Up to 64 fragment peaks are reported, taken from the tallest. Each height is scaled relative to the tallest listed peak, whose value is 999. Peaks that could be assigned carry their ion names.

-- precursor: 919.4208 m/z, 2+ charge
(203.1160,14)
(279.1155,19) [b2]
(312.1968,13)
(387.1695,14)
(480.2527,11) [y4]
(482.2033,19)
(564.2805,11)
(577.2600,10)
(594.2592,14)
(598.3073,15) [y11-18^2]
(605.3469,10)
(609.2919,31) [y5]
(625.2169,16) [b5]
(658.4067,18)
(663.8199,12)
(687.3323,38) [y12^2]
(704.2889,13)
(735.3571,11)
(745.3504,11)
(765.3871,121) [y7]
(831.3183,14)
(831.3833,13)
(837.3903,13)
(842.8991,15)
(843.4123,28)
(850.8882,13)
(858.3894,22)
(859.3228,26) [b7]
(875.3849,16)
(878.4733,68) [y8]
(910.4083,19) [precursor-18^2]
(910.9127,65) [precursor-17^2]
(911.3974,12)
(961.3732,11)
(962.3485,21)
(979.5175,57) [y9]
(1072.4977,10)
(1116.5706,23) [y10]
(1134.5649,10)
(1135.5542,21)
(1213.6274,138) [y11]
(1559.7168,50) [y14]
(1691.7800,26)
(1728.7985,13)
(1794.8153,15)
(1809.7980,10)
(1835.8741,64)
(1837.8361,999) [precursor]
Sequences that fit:
#1 FMADC(cam)PHTIGVEFGTR (99%)
Mods: carbamidomethylation on C5
Elemental formula: C80H120N22O24S2
Precursor mass error: -0.9 ppm
Matched intensity: 77%
Cleavages seen: 9 of 15
Protein match: Ras-related protein Rab-14 (Rab14, Q91V41)
Taxon: Mus musculus
Stretches of unproven order: F1-M2, A3-D4, G10-V11, F13-R16

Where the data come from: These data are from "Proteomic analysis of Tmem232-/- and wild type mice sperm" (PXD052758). Origin (species): Mus musculus. Sample details: material: sperm from caudal epididymis; time: 8 weeks old; multiplexed genotypes: Tmem232 knockout and wild type. Protease used: trypsin. The spectra were recorded on timsTOF Pro. Charge deconvolution was applied to those fragments whose charge was readable.